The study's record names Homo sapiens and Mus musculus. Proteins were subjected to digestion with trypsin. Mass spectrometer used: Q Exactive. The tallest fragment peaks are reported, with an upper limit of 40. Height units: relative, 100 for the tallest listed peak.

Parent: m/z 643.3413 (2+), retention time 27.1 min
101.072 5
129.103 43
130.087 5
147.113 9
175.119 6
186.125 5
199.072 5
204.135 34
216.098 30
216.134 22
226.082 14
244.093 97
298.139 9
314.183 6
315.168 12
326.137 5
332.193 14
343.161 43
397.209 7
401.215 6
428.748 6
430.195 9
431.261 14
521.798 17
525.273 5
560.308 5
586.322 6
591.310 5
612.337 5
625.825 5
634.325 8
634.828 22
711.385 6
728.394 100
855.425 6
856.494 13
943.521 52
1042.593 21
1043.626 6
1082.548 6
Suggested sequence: NEVSKPAEVQGK (confidence 99%)
Modifications: none; Calculated monoisotopic mass: 1284.6674 Da; Precursor mass error: +0.5 ppm; Matched intensity: 92%; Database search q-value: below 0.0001; Residues whose order the peaks leave open: P6-A7
Explained peaks: 101.072 Q immonium, 129.103 y1-H2O, 130.087 y1-NH3, 147.113 y1, 186.125 y2-H2O, 204.135 y2, 216.098 a2, 216.134 int. SK, 226.082 b2-H2O, 244.093 b2, 298.139 int. PAE, 314.183 y3-H2O, 315.168 a3, 326.137 b3-NH3, 332.193 y3, 343.161 b3, 397.209 int. PAEV, 428.748 y8²⁺, 430.195 b4, 431.261 y4, 521.798 y10²⁺, 560.308 y5, 586.322 y11²⁺, 634.828 precursor-NH3²⁺, 728.394 y7, 855.425 b8, 856.494 y8, 943.521 y9, 1042.593 y10, 1082.548 b10